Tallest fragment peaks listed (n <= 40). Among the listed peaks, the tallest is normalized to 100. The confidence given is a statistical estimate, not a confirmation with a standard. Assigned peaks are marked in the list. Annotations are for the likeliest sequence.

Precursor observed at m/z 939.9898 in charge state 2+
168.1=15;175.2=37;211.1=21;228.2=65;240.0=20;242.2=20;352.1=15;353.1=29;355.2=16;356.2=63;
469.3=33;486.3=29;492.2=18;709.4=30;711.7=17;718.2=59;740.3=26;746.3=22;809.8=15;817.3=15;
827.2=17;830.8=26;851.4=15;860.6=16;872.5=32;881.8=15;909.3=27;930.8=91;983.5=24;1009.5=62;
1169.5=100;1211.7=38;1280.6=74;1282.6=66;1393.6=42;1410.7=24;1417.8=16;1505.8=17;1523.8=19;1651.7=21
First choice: not identified

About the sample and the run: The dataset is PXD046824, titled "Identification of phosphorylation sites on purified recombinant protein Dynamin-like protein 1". Sample origin: Homo sapiens. SDS-PAGE gel bands reduced (TCEP), alkylated (iodoacetamide), in-gel trypsin digested; nanoAcquity UPLC on CSH C18, 60 min gradient; Orbitrap Fusion top-speed DDA, Orbitrap MS1 at 240,000, HCD with ion trap MS/MS. Sample details: material: purified recombinant Drp1 protein; extract: in-gel trypsin digest. Mass spectrometer: Orbitrap Fusion. The fragment scans are low resolution (about ±0.5 m/z).